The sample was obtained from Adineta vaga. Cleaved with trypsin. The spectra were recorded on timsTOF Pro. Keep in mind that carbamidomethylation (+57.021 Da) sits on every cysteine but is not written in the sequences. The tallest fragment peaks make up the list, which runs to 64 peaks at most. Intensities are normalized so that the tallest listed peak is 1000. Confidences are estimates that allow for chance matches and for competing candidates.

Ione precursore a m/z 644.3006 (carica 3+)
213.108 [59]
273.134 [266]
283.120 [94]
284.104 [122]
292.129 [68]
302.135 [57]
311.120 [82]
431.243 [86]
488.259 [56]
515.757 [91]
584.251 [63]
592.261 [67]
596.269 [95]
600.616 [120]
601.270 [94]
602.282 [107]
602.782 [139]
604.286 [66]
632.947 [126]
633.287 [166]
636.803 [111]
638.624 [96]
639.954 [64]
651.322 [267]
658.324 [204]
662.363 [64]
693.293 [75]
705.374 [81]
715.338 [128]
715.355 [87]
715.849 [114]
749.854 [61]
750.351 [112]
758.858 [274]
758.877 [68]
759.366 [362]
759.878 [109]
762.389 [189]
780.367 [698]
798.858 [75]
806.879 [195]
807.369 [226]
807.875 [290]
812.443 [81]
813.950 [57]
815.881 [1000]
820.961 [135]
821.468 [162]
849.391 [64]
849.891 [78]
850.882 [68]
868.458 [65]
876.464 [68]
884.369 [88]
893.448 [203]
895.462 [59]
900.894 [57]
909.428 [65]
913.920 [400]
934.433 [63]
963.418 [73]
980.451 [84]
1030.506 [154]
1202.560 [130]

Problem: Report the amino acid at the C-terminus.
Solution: Arginine, symbol R.

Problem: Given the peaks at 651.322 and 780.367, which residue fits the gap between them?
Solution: That is a gap of 129.045, so it matches glutamate (E) (residue mass 129.043).

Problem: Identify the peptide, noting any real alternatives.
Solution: NWNSNLGDHIEYGQQR 99%

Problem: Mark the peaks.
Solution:
  273.134 a2
  283.120 b2-H2O
  284.104 b2-NH3
  431.243 y3
  488.259 y4
  515.757 y8 2+
  638.624 parent-NH3 3+
  651.322 y5
  658.324 y11 2+
  715.338 y12 2+
  749.854 y13-H2O 2+
  750.351 y13-NH3 2+
  758.858 y13 2+
  759.366 y13 2+ isotope
  780.367 y6
  806.879 y14-H2O 2+
  807.369 y14-NH3 2+
  807.875 y14-NH3 2+ isotope
  815.881 y14 2+
  893.448 y7
  1030.506 y8
  1202.560 y10

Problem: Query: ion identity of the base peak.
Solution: At m/z 815.881: y14 2+, corresponding to the last 14 residues (NSNLGDHIEYGQQR), charge 2+.